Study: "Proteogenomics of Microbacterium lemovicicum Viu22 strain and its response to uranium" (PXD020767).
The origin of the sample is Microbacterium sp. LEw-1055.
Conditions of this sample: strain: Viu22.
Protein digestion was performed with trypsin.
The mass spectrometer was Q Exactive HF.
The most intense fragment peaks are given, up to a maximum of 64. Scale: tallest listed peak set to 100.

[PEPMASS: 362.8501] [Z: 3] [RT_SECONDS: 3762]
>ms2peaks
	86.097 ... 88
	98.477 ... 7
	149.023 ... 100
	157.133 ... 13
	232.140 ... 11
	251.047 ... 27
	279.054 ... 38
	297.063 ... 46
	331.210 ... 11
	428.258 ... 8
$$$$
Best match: [Acetyl]-M[Oxidation]SEPRPVGR (prob. 90%)
Modifications: acetylation on the N-terminus and oxidation on M1 | Intensity explained: 9% | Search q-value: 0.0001 | Order not shown by the fragments: M1-R5, G8-R9
Peaks accounted for: 232.14 [y2] | 331.21 [y3] | 428.26 [y4]